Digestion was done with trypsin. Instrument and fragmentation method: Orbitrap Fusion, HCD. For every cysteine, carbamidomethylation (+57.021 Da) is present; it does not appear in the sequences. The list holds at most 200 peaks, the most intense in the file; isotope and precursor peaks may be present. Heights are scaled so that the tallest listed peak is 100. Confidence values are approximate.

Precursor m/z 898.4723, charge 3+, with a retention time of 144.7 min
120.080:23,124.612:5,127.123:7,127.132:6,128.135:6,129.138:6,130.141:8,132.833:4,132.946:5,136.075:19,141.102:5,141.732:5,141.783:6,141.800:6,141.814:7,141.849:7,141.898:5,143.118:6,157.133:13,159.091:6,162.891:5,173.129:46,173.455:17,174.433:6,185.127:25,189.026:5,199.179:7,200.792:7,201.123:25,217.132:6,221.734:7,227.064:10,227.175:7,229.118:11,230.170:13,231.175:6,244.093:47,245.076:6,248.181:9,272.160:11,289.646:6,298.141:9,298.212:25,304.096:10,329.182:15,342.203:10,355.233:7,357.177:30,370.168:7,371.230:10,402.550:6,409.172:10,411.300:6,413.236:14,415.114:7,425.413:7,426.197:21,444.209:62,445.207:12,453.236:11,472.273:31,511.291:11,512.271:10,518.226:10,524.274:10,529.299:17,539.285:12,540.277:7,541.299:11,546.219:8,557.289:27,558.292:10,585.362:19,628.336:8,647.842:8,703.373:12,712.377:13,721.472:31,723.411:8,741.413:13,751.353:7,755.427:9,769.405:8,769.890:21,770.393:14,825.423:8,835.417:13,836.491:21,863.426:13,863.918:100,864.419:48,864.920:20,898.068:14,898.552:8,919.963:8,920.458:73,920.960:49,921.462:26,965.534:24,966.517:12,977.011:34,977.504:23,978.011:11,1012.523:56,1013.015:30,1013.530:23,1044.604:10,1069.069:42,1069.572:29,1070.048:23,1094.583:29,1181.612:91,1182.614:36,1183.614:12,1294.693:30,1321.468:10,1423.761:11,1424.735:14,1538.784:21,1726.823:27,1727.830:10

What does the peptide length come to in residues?
24 residues long.

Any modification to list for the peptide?
Yes, the peptide bears a heavy SILAC label on K19 and a heavy SILAC label on R24.

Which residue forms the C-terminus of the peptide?
Arginine (R).

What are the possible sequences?
1. SLQDIIAILGMDELSEEDK(+8)LTVSR(+10) 0.99

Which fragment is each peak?
185.127 (y1), 272.160 (y2), 371.230 (y3), 472.273 (y4), 585.362 (y5), 721.472 (y6), 836.491 (y7), 965.534 (y8), 1094.583 (y9), 1181.612 (y10), 1294.693 (y11), 647.842 (y11²⁺), 1423.761 (y12), 712.377 (y12²⁺), 1538.784 (y13), 769.890 (y13²⁺), 835.417 (y14²⁺), 1726.823 (y15), 863.918 (y15²⁺), 920.458 (y16²⁺), 977.011 (y17²⁺), 1012.523 (y18²⁺), 1069.069 (y19²⁺), 201.123 (b2), 329.182 (b3), 444.209 (b4), 557.289 (b5), 741.413 (b7), 703.373 (y12-H2O²⁺), 426.197 (b4-H2O), 539.285 (b5-H2O), 540.277 (b5-NH3), 723.411 (b7-H2O), 173.129 (a2), 529.299 (a5), 199.179 (int II-CO), 227.064 (int DE-H2O), 227.175 (int II), 229.118 (int DI), 244.093 (int QD), 245.076 (int DE), 298.212 (int IIA), 304.096 (int GMD), 342.203 (int DII), 355.233 (int AILG), 357.177 (int LQD), 413.236 (int DIIA), 558.292 (b5+i), 770.393 (y13²⁺+i), 864.419 (y15²⁺+i), 864.920 (y15²⁺+2i), 920.960 (y16²⁺+i), 921.462 (y16²⁺+2i), 1069.572 (y19²⁺+i), 1182.614 (y10+i), 1183.614 (y10+2i), 1727.830 (y15+i)

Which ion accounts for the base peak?
m/z 863.918, ion y15²⁺, the last 15 residues (GMDELSEEDKLTVSR), charge 2+.

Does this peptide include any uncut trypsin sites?
No.

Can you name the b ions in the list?
b2, b3, b4, b5 and b7.

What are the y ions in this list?
y1, y2, y3, y4, y5, y6, y7, y8, y9, y10, y11, y12, y13, y14, y15, y16, y17, y18 and y19.